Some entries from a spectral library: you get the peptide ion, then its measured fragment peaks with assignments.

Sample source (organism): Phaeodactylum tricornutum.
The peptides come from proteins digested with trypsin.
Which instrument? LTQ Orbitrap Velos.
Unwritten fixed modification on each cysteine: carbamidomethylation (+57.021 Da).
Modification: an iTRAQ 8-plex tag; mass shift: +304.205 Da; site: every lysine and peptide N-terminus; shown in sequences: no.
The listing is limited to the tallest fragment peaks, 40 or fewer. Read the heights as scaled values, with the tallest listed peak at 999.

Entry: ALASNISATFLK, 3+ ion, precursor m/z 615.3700
219.1940 16
242.1130 24
249.1210 18
372.2190 36
381.2260 20
423.7700 18
430.2970 46
437.7670 94
445.3140 26
448.3060 999
450.3090 17
451.3160 195 y1
472.2780 91
481.2810 63
489.3320 30 b2
507.7970 68
550.3150 17
558.3190 135
560.3700 26 b3
561.3330 23
564.3990 235 y2
567.3260 39
567.8180 19
579.3370 75
579.4180 17
596.3670 158
597.3530 390
609.3710 125 p-H2O³⁺
631.8560 43
711.4690 99 y3
761.4430 148 b5
780.4280 22
812.5160 87 y4
874.5220 62 b6
875.5370 20
883.5570 41 y5
970.5860 91 y6
1032.5830 21
1115.6350 52 b9-H2O
1133.6429 23 b9
Conf.: 99%

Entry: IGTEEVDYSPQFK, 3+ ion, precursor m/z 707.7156
102.0550 77 immonium E
136.0760 801 immonium Y
145.1080 89
147.1090 68
157.0970 74
161.1100 94
175.1190 69
198.1230 80 internal PQ-CO
201.1840 187
203.1830 75
205.1900 61
219.1940 258
221.1940 123
223.2010 77
226.1180 332 internal PQ
251.1020 110 internal YS
305.2090 217 tag ion
354.7190 92
403.7380 123 y4-NH3²⁺
412.2510 662 y4²⁺
417.7270 77
418.2940 420 b1
451.3150 563 y1
475.3160 84 b2
576.3610 98 b3
598.3830 645 y2
629.3330 155
705.4040 259 b4
726.4410 179 y3
823.4960 779 y4
834.4480 526 b5
847.5200 92
889.4470 72
910.5260 201 y5
933.5160 183 b6
937.4890 76
1048.5420 999 b7
1211.6121 171 b8
1280.6300 127 b9-H2O
1298.6379 201 b9
Conf.: 99%

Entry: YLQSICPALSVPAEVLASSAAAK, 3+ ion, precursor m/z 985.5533
141.1010 151 internal PA-CO
169.0970 238 internal PA
201.1840 205
219.1940 297
221.1940 176
223.2010 131
298.1390 635 internal PAE
305.2090 230 tag ion
351.2020 411
369.2140 170 internal PALS
397.2070 497 internal VPAE
451.3150 569 y1
510.2920 160 internal PAEVL
522.3530 420 y2
548.3690 151
593.3910 349 y3
619.3270 180
664.4230 284 y4
709.4120 157 b3
710.3810 168
751.4580 298 y5
759.9140 140
796.4500 167 b4
838.4910 447 y6
891.5200 240 b5-H2O
901.5500 215
909.5290 999 b5
924.0760 359
963.1590 237
970.5210 123
1022.6120 296 y8
1069.5620 996 b6
1237.6500 252 b8
1350.7410 249 b9
1418.8149 687 y12
1419.7720 371
1420.7510 122 b10-NH3
1437.7660 220 b10
1518.8250 367 b11-H2O
1536.8350 593 b11
Conf.: 99%

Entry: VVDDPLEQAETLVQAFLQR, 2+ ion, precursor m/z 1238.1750
141.0950 85
143.1010 118
145.1060 140
147.1090 87
163.1100 56
175.1190 266 y1
183.1490 67
201.1840 175
203.1840 82
219.1940 96
286.1500 74 y2-NH3
304.2280 117
305.2100 222 tag ion
340.1890 76 internal PLE
376.2830 256 a1
404.2780 999 b1
468.2380 88
475.3450 54
503.3460 245 b2
520.3750 52
563.3340 62 y4
618.3740 321 b3
634.3710 95 y5
668.3290 55
733.4000 543 b4
751.3530 54
762.4260 144 y6
861.4890 74 y7
943.5480 73 b6
974.5800 77 y8
1072.5649 71 b7
1075.6310 145 y9
1204.6550 82 y10
1275.7030 175 y11
1403.7710 185 y12
1532.8051 111 y13
1742.9399 665 y15
1857.9810 86 y16
1858.9510 54
1972.9871 56 y17
Conf.: 99%